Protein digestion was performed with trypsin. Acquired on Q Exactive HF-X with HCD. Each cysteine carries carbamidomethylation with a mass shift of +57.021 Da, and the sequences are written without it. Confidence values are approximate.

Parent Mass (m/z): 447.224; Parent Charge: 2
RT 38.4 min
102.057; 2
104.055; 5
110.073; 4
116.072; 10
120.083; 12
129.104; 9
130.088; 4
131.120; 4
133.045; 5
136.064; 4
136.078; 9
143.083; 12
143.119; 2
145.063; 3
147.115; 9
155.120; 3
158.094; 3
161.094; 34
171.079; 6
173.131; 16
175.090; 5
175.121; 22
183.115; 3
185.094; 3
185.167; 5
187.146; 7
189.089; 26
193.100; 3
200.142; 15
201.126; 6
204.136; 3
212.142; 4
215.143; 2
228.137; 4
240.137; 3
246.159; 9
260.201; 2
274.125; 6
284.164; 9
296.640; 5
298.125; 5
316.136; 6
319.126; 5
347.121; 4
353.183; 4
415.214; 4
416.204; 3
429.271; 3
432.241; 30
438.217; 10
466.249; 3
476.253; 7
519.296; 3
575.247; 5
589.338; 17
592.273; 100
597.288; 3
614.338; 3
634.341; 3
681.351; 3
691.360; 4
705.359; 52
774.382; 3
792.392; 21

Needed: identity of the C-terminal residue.
R, that is, arginine.

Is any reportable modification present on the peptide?
None.

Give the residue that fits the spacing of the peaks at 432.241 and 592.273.
Taking the difference yields 160.032, in agreement with cysteine (C) with carbamidomethylation, residue mass 160.031.

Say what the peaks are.
y1 +R	175.121
y2 +A	246.159
y3 +W	432.241
y4 +C	592.273
y4^2+	296.640
y5 +I	705.359
y5^2+	353.183
y6 +S	792.392
b2 +TS	189.089
y1-NH3	158.094
y3-NH3	415.214
y4-NH3	575.247
y6-H2O	774.382
b2-H2O	171.079
b3-H2O	284.164
a2	161.094
p-H2O^2+	438.217
int. SI-CO	173.131
int. SI-H2O	183.115
int. SI	201.126
int. IC	274.125
int. CW-CO	319.126
int. CW	347.121
imm. C(cam)	133.045

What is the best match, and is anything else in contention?
TSICWAR
P(correct): 99%

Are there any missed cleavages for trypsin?
Zero missed sites.

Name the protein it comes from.
6-phospho-beta-glucosidase (CKN69_05230, A0A7Z8CZN6, Carnobacterium divergens), residues 94 to 100 (other genes whose proteins hold it: 2).